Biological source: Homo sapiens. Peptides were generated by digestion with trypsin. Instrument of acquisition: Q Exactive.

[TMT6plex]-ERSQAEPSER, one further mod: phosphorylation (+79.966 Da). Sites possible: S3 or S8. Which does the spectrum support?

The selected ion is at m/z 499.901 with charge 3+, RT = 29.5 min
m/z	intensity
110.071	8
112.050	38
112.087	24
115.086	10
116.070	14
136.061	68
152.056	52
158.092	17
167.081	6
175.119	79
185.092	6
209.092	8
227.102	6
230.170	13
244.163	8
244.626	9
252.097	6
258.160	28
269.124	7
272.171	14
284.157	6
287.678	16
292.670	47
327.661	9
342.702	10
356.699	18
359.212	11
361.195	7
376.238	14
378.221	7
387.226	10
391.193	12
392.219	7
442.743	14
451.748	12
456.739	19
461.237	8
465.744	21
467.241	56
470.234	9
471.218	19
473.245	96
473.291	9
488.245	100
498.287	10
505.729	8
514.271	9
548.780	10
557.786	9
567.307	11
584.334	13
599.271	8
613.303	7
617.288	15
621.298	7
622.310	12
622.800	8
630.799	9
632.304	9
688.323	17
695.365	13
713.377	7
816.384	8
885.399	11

Evidence: y4 at 488.245, y5 at 617.288 and y6 at 688.323. Fits S3. Does not fit S8. The peptide is [TMT6plex]-ERS[Phospho]QAEPSER, with the modification on S3.

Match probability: 99%
Marked peaks: y1 at 175.119 | y3 at 391.193 | y4 at 488.245 | y4 2+ at 244.626 | y5 at 617.288 | y6 at 688.323 | y7 at 816.384 | b1 at 359.212 | b2 2+ at 258.160 | b6 2+ at 505.729 | y1-NH3 at 158.092 | y4-H2O at 470.234 | y4-NH3 at 471.218 | y5-H2O at 599.271 | y8-H3PO4 at 885.399 | b2-NH3 at 498.287 | b3-H3PO4 at 584.334 | b3-H3PO4 2+ at 292.670 | b4-H3PO4 2+ at 356.699 | b5-H3PO4 2+ at 392.219 | b6-H3PO4 2+ at 456.739 | b8-H3PO4 2+ at 548.780 | b9-H3PO4 2+ at 613.303 | precursor-H3PO4 3+ at 467.241 | int(PS-H2O) at 167.081 | int(PS) at 185.092 | int(EP-H2O) at 209.092 | int(EP) at 227.102 | immonium R-NH3 at 112.087 | intact tag at 230.170